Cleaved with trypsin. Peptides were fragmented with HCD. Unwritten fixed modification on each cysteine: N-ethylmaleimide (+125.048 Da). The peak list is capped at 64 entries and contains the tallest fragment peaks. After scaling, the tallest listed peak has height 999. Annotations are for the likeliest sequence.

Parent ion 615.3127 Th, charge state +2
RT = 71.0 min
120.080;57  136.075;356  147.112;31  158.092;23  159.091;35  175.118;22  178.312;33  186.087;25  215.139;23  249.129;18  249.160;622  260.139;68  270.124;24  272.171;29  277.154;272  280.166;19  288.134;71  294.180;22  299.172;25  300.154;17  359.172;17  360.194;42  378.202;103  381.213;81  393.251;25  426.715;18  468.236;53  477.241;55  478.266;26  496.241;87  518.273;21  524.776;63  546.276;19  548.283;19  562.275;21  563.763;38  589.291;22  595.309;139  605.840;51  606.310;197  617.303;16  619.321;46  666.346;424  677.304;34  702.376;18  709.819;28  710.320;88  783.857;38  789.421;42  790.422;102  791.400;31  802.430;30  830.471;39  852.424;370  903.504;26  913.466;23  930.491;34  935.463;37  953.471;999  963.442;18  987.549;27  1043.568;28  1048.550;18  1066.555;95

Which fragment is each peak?
y1 +K 147.11 | y2 +F 294.18 | y3 +S 381.21 | y4 +D 496.24 | y5 +V 595.31 | y6 +A 666.35 | y7 +W 852.42 | y7++ 426.72 | y8 +T 953.47 | y8++ 477.24 | y9 +L 1066.56 | b2 +YL 277.15 | b3 +T 378.20 | y8-H2O 935.46 | y8-H2O++ 468.24 | y9-H2O 1048.55 | y9-H2O++ 524.78 | b3-H2O 360.19 | b4-H2O 546.28 | b5-H2O 617.30 | a2 249.16 | precursor-H2O++ 606.31 | internal LT 215.14 | internal TW-CO 260.14 | internal TW-H2O 270.12 | internal TW 288.13 | internal TWA 359.17 | imm F 120.08 | imm Y 136.08 | imm W 159.09

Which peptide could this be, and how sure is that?
YLTWAVDSFK [confident, 99%]

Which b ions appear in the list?
b2 and b3.